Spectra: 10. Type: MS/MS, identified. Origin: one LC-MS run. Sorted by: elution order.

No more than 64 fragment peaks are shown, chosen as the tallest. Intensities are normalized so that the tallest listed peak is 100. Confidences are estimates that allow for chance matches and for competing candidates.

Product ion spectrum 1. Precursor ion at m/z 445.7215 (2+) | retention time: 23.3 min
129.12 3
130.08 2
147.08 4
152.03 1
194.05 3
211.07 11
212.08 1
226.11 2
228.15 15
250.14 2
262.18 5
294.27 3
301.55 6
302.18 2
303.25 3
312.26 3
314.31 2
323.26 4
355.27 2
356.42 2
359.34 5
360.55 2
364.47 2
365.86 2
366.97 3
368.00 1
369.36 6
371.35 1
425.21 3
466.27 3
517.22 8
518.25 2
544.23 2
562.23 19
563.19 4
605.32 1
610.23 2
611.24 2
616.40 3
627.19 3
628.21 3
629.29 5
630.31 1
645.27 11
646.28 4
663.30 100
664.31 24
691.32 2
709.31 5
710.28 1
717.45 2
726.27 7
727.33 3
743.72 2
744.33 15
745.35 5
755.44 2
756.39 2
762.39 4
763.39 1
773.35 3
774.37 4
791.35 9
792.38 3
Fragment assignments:
y1 +K: 147.08
y2 +D: 262.18
y3 +Y: 425.21
y4 +H: 562.23
y5 +T: 663.30
y6 +Q: 791.35
b2 +VQ: 228.15
b4 +TH: 466.27
b5 +Y: 629.29
b6 +D: 744.33
y1-H2O: 129.12
y5-H2O: 645.27
y6-H2O: 773.35
y6-NH3: 774.37
b2-NH3: 211.07
b3-NH3: 312.26
b5-H2O: 611.24
b6-H2O: 726.27
y4 M+1: 563.19
b5 M+1: 630.31
y5 M+1: 664.31
b6 M+1: 745.35
y6 M+1: 792.38
Best match: VQTHYDK
Probability correct: 99%
Mods: none
Formula: C39H59N11O13
Monoisotopic mass: 889.4294 Da
Order taken from the database: none

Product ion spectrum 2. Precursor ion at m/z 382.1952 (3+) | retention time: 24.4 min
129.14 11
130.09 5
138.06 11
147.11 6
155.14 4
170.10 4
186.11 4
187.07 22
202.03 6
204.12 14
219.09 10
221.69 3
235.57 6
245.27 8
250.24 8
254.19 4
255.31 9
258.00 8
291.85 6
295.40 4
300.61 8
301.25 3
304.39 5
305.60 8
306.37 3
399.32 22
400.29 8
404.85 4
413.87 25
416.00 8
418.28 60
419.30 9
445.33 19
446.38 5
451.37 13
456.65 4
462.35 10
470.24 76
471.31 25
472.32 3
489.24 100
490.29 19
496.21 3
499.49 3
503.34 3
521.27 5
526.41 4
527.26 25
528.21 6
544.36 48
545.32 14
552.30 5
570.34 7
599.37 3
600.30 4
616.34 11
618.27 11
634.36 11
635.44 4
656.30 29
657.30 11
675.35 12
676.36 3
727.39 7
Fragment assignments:
y1 +K: 147.11
y2 +G: 204.12
y4 +VD: 418.28
y5 +A: 489.24
y6 +E: 618.27
y7 +G: 675.35
b5: 399.32
b6 +A: 470.24
b7 +G: 527.26
b8 +E: 656.30
b9 +A: 727.39
b10^2+ +V: 413.87
y2-NH3: 187.07
y6-H2O: 600.30
b7-H2O^2+: 255.31
b11-H2O^2+: 462.35
a1 or y1-H2O: 129.14
y4 M+1: 419.30
y5 M+1: 490.29
b7 M+1: 528.21
b8 M+1: 657.30
y7 M+1: 676.36
Best match: RGAGGAGEAVDGK
Probability correct: 99%
Mods: none
Formula: C45H77N17O18
Monoisotopic mass: 1143.5632 Da
Order taken from the database: R1-G5

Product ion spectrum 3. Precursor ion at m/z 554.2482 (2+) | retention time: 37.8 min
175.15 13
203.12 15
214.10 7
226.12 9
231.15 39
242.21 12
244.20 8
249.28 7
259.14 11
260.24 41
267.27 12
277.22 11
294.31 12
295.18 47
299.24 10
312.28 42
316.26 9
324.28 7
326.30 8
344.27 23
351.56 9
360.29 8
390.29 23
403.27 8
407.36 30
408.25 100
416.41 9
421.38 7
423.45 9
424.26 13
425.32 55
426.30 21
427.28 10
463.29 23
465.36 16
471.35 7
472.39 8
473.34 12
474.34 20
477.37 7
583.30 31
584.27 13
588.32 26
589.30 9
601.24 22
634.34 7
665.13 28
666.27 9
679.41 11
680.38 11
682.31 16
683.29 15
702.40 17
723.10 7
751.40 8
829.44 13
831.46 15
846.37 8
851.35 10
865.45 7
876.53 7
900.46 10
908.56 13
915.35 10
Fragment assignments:
y1 +R: 175.15
y2 +H: 312.28
y3 +L: 425.32
y4 +Y: 588.32
y5 +N: 702.40
y6 +E: 831.46
y6^2+: 416.41
b2 +EM(ox): 277.22
y3-NH3: 408.25
b2-H2O: 259.14
b7-H2O: 915.35
y3-H2O or y6-H2O^2+: 407.36
y3 M+1: 426.30
y4 M+1: 589.30
Best match: EM(ox)ENYLHR
Probability correct: 99%
Mods: oxidation on M2
Formula: C46H70N14O16S
Monoisotopic mass: 1106.4815 Da
Order taken from the database: E1-M2

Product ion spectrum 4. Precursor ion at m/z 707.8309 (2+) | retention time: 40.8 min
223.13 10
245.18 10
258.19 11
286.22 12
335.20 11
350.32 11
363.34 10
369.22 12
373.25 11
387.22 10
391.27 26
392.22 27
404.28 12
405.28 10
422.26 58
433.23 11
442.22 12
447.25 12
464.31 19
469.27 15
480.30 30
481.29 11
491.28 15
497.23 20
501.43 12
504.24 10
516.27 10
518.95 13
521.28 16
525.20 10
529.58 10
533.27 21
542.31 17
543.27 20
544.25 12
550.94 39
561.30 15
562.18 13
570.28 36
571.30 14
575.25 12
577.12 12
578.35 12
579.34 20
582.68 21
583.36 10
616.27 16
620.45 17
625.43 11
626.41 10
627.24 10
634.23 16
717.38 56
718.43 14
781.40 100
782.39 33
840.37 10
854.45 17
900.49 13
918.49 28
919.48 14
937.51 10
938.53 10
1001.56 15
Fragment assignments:
y4: 521.28
y6 +PY: 781.40
y6^2+: 391.27
y7 +H: 918.49
y8^2+ +M(ox): 533.27
b3 +SYV: 350.32
b4 +M(ox): 497.23
b5 +H: 634.23
y4-NH3: 504.24
b5-H2O: 616.27
a2: 223.13
a4: 469.27
y6 M+1: 782.39
y7 M+1: 919.48
Best match: SYVM(ox)HPYQM(ox)VK
Probability correct: 99%
Mods: oxidation on M4 and oxidation on M9
Formula: C63H95N15O18S2
Monoisotopic mass: 1413.6421 Da
Order taken from the database: S1-V3, P6-Y7, Q8-K11

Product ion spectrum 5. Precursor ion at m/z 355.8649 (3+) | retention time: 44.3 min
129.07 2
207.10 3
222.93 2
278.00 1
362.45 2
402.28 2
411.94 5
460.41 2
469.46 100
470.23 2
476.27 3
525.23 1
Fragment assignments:
y3 +QVR: 402.28
y7^2+: 411.94
y8^2+ +D: 469.46
b2 +GA: 129.07
y8-H2O^2+: 460.41
Best match: GADVHLAQVR
Probability correct: 90%
Mods: none
Formula: C45H76N16O14
Monoisotopic mass: 1064.5727 Da
Order taken from the database: G1-A2, V4-A7, Q8-R10

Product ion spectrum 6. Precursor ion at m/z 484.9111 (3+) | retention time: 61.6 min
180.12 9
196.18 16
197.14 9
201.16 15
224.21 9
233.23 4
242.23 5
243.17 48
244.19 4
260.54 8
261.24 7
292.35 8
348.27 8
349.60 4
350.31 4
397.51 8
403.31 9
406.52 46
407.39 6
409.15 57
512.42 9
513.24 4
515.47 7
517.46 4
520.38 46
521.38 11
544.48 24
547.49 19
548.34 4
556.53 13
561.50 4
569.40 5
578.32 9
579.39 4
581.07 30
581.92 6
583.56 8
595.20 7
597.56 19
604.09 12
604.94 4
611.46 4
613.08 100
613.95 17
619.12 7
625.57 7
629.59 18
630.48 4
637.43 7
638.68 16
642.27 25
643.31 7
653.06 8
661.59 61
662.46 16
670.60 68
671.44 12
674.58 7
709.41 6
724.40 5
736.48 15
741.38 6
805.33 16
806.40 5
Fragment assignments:
y4: 520.38
y6^2+ +YK: 406.52
y8^2+ +M(ox)E: 544.48
y9^2+ +H: 613.08
y9^3+: 409.15
b5: 642.27
b6 +Y: 805.33
b6^2+: 403.31
b9^2+ +KPY: 597.56
b10^2+ +K: 661.59
y2-H2O: 242.23
y2-NH3: 243.17
b3-H2O: 348.27
a2: 201.16
y4 M+1: 521.38
b5 M+1: 643.31
b6 M+1: 806.40
Best match: DLHM(ox)EYKPYKI
Probability correct: 99%
Mods: oxidation on M4
Formula: C67H101N15O19S
Monoisotopic mass: 1451.7119 Da
Order taken from the database: D1-L2, M4-E5, P8-Y9

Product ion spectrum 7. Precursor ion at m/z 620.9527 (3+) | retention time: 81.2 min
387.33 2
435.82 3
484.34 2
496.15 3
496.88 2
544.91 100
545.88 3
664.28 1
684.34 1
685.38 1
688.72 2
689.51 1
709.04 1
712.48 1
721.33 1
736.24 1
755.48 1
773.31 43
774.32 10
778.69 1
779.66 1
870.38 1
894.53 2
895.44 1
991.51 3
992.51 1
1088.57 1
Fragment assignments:
y7: 894.53
y8 +P: 991.51
y8^2+: 496.15
y9 +P: 1088.57
y9^2+: 544.91
b7: 773.31
b8 +P: 870.38
b8^2+: 435.82
b7 M+1: 774.32
y7 M+1: 895.44
y8 M+1: 992.51
Best match: DRDEEGAPPPLFQM(ox)DK
Probability correct: 90%
Mods: oxidation on M14
Formula: C79H121N21O29S
Monoisotopic mass: 1859.8360 Da
Order taken from the database: D1-A7, P10-K16

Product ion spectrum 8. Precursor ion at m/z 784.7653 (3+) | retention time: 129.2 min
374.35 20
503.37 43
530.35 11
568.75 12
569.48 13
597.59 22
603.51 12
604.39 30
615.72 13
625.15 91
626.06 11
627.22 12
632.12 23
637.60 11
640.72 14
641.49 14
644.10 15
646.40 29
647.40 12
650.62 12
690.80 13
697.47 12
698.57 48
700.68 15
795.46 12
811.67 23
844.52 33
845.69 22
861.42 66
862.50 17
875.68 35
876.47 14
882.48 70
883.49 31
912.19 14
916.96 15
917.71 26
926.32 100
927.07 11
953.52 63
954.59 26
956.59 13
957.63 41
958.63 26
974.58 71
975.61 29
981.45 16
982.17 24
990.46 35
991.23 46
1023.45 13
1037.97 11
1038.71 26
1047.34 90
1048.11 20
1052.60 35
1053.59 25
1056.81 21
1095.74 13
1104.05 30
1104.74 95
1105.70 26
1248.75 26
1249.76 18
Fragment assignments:
y3 +NLK: 374.35
y4 +E: 503.37
y6 +EY: 795.46
y7 +S: 882.48
y8 +A: 953.52
y9 +V: 1052.60
y11 +PV: 1248.75
y11^2+: 625.15
y12^2+ +F: 698.57
b5: 569.48
b8 +FAG: 844.52
b9 +I: 957.63
b10 +F: 1104.74
b13^2+ +PVV: 700.68
b18^2+: 990.46
b19^2+ +N: 1047.34
b8 M+1: 845.69
y7 M+1: 883.49
y8 M+1: 954.59
b9 M+1: 958.63
y9 M+1: 1053.59
b10 M+1: 1105.70
y11 M+1: 1249.76
Best match: IKPMVFAGIFPVVASEYENLK
Probability correct: 99%
Mods: none
Formula: C112H174N24O29S
Monoisotopic mass: 2351.2599 Da
Order taken from the database: I1-V5, F6-G8, P11-V12, E16-Y17, L20-K21

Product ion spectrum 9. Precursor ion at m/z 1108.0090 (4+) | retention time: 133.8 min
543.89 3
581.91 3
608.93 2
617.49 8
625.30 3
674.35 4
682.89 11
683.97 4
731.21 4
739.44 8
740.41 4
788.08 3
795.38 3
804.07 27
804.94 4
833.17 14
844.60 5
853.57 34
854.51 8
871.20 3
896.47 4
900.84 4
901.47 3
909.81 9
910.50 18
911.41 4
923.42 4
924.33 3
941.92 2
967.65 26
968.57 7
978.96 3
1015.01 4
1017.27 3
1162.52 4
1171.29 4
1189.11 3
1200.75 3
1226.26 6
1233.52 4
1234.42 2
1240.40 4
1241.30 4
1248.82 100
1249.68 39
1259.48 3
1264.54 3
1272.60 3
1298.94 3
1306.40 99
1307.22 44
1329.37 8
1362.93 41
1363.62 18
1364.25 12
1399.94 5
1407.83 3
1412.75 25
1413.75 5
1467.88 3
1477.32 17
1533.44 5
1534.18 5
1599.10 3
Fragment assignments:
y5: 625.30
y10: 1272.60
y20^2+: 1248.82
y20^3+: 833.17
y21^2+ +D: 1306.40
y22^2+ +L: 1362.93
y25^2+ +LEV: 1533.44
b8: 923.42
b11 +PAA: 1162.52
b11^2+: 581.91
b12 +A: 1233.52
b12^2+: 617.49
b13^2+ +M: 682.89
b14^2+ +L: 739.44
b15^2+ +E: 804.07
b16^2+ +V: 853.57
b17^2+ +L: 909.81
b18^2+ +D: 967.65
b8 M+1: 924.33
b12 M+1: 1234.42
Best match: M(ox)ANDFRGDPAAAMLEVLDPEQNNNFQDHYLELEYDLSK
Probability correct: 90%
Mods: oxidation on M1
Formula: C192H286N50O67S2
Monoisotopic mass: 4427.9951 Da
Order taken from the database: M1-D8, P9-A11, P19-H28, Y29-E33, Y34-K38

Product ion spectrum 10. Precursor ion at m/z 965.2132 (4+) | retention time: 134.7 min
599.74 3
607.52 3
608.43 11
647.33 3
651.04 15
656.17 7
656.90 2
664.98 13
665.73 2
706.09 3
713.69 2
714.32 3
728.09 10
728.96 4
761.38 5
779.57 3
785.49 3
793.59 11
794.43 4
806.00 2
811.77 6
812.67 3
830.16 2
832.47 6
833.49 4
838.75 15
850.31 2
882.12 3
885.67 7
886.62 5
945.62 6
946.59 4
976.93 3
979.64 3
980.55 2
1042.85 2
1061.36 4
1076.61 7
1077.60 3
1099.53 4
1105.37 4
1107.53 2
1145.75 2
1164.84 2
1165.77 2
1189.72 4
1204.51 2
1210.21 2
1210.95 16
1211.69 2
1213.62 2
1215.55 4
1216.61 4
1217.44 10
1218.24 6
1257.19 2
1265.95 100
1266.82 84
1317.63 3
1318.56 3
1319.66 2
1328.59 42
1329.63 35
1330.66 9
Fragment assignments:
y8: 832.47
y9 +I: 945.62
y10 +M: 1076.61
y11 +H: 1213.62
y22^2+: 1217.44
y23^2+ +P: 1265.95
b10: 1215.55
b10^2+: 608.43
b11 +I: 1328.59
b11^2+: 664.98
y8 M+1: 833.49
y9 M+1: 946.59
y10 M+1: 1077.60
b11 M+1: 1329.63
Best match: NDPYDRFSYGIPPQSYGELAFVQHMIASLNENGK
Probability correct: 90%
Mods: none
Formula: C173H253N45O54S
Monoisotopic mass: 3856.8155 Da
Order taken from the database: N1-G10, P13-Q23, A27-K34

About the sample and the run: The sample: organism: Bdellovibrio bacteriovorus; material: cells; extract: sucrose gradient top fraction (soluble cytosolic proteins); method: LTQ Orbitrap Velos, CID, 120 min stepped gradient. Proteolysis: trypsin. Dissociation method: CID. Expect fragment mass errors of up to 0.5 m/z.